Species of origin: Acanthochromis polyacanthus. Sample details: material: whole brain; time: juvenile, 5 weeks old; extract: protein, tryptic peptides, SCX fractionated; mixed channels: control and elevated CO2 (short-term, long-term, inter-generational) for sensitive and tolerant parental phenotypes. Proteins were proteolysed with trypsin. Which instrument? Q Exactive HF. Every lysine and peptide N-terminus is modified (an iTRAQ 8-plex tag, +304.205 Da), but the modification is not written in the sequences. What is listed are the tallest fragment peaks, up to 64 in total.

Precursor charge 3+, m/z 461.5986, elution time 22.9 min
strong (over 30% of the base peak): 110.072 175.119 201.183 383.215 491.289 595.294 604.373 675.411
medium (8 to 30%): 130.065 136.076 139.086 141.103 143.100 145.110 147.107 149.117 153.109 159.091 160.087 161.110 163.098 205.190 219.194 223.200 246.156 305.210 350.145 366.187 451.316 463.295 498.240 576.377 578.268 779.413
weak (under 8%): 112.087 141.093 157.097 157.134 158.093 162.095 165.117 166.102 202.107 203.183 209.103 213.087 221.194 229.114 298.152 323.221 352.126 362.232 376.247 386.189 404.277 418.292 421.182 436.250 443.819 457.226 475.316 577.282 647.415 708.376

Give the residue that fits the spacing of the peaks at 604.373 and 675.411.
The gap is 71.038, which matches alanine (A), residue mass 71.037.

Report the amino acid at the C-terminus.
R (arginine).

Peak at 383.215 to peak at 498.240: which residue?
For a gap of 115.025, the match is aspartate (D), with residue mass 115.027.

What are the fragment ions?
{"y1 +R": 175.119, "y2 +A": 246.156, "y3 +H": 383.215, "y4 +D": 498.240, "y5 +P": 595.294, "y5(2+)": 298.152, "y6 +I": 708.376, "y7 +A": 779.413, "b1 +W": 491.289, "b2 +L": 604.373, "b3 +A": 675.411, "y1-NH3": 158.093, "y3-NH3": 366.187, "y5-H2O": 577.282, "y5-NH3": 578.268, "a1": 463.295, "a2": 576.377, "a3": 647.415, "HA internal": 209.103, "PD internal": 213.087, "PDH internal": 350.145, "PDHA internal": 421.182, "H immonium": 110.072, "R-NH3 immonium": 112.087, "W immonium": 159.091, "cleaved tag": 305.210}

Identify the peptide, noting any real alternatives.
WLAIPDHAR - very high

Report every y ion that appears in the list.
y1, y2, y3, y4, y5, y6 and y7.

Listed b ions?
b1, b2 and b3.

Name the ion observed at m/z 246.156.
For m/z 246.156, the assignment is y2: the last 2 residues (AR), charge 1+.